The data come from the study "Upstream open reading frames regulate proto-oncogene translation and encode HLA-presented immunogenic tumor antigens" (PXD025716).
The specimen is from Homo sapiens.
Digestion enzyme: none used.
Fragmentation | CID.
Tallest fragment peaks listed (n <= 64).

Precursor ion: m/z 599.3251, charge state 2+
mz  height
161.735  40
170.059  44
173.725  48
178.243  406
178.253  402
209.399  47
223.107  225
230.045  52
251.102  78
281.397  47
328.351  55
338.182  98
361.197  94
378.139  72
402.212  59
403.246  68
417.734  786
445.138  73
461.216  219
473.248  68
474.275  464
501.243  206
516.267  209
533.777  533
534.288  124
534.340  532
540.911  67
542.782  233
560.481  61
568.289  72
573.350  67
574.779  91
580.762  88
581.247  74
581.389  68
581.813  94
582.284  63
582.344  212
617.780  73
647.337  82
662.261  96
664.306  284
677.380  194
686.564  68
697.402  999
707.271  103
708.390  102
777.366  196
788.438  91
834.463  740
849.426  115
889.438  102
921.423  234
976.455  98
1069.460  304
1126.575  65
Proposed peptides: {"SYIHYVFRL": "99%"}
PTMs: none
Chemical formula: C59H84N14O13
Precursor mass error: +1.2 ppm
Cleavages seen: 5 of 8
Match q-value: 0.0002
Observed mass: 1196.636 Da
Peak labels: 223.107 a2, 251.102 b2, 403.246 int. VFR, 417.734 y6 2+, 473.248 a4, 474.275 y7 2+, 501.243 b4, 533.777 b8 2+, 534.340 y4, 664.306 b5, 697.402 y5, 834.463 y6